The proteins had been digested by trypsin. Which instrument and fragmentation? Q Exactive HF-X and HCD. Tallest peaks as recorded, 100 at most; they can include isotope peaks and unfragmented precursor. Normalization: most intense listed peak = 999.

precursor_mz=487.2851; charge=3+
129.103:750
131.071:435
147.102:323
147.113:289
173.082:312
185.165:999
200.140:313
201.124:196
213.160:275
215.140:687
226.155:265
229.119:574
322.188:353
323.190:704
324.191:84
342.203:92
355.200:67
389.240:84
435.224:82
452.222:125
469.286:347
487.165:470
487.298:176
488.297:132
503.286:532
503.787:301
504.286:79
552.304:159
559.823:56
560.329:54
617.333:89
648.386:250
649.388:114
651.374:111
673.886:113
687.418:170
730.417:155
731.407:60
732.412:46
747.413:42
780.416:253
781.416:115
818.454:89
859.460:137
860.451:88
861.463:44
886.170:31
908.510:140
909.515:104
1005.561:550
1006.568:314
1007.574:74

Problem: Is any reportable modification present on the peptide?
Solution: Modifications to report: none.

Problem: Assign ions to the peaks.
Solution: 147.113 (y1 +K); 389.240 (y3 +LE); 552.304 (y4 +Y); 651.374 (y5 +V); 780.416 (y6 +E); 908.510 (y7 +K); 1005.561 (y8 +P); 503.286 (y8^2); 559.823 (y9^2 +I); 673.886 (y11^2 +VE); 213.160 (b2 +IV); 342.203 (b3 +E); 129.103 (y1-H2O); 185.165 (a2); 355.200 (int(PKE)); 617.333 (int(PKEVY)); 730.417 (int(PKEVYL)); 503.787 (y8^2 M+1); 504.286 (y8^2 M+2); 560.329 (y9^2 M+1); 781.416 (y6 M+1); 909.515 (y7 M+1); 1006.568 (y8 M+1); 1007.574 (y8 M+2)

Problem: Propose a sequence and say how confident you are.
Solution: IVEIPKEVYLEK
Reliability: 99%

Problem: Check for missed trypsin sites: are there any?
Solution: No cut occurred after K6, so the count is 1.

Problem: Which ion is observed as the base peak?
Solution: For m/z 185.165, the assignment is a2: the first 2 residues (IV), charge 1+, minus CO.

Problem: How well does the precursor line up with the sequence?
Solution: The mass error is +0.1 ppm, as the calculated m/z is 487.2851.